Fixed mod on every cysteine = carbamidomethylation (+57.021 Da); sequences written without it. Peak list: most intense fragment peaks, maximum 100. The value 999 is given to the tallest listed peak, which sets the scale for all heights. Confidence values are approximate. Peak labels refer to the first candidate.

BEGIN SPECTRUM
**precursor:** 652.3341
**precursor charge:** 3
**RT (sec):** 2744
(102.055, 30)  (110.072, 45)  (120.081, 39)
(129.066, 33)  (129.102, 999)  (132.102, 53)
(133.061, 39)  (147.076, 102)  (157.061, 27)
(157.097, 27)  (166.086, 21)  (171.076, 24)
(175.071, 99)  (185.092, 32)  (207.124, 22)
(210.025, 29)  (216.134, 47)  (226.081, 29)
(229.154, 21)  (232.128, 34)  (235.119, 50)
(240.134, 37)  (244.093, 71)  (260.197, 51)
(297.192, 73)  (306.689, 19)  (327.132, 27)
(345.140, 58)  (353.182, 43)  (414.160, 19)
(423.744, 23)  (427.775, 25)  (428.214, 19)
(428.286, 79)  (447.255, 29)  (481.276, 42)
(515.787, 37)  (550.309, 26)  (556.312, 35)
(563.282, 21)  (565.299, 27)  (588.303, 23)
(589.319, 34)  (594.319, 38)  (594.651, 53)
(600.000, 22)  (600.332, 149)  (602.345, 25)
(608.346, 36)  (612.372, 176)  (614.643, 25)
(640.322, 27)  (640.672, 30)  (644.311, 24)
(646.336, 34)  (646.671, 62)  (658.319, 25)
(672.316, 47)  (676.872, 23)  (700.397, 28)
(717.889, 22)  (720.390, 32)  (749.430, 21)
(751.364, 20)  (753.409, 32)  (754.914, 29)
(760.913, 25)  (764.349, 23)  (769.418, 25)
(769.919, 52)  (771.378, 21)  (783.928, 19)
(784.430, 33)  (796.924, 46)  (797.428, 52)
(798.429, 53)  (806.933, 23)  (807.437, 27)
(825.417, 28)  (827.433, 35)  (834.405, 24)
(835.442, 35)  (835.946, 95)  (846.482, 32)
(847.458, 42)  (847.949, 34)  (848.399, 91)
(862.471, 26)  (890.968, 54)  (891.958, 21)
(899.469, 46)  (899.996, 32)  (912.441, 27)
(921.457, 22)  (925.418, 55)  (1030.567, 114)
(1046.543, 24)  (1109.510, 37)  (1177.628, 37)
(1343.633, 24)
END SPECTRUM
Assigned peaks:
132.102	y1 +L
260.197	y2 +K
428.286	y4 +PA
612.372	y6 +PS
306.689	y6(2+)
749.430	y7 +H
846.482	y8 +P
423.744	y8(2+)
1030.567	y10 +PS
515.787	y10(2+)
1177.628	y11 +F
589.319	y11(2+)
717.889	y13(2+) +EK
753.409	y14(2+) +A
796.924	y15(2+) +S
565.299	y16(3+) +T
890.968	y17(2+) +S
175.071	b2 +SS
925.418	b9
1109.510	b11 +PS
1343.633	b13 +PH
672.316	b13(2+)
764.349	b15(2+) +PS
848.399	b17(2+) +PA
912.441	b18(2+) +K
157.061	b2-H2O
244.093	b3-H2O
345.140	b4-H2O
147.076	a2
646.336	parent-H2O(3+)
297.192	internal PAK
353.182	internal PSPA
481.276	internal PSPAK
102.055	imm(E)
110.072	imm(H)
120.081	imm(F)
646.671	parent-H2O(3+) 13C
797.428	y15(2+) 13C
Peptide: SSSTSAEKFPSPHPSPAKL
Chance of being right: 0.99
Mods: none; Backbone bonds with an ion: 13 of 18; Protein match: Etoposide-induced protein 2.4 homolog (EI24, O14681); Protein positions: 316-334; Neutral mass: 1953.980 Da

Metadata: The analysed material came from Homo sapiens. Protein cleavage by chymotrypsin. Data were collected with HCD fragmentation on Q Exactive Plus.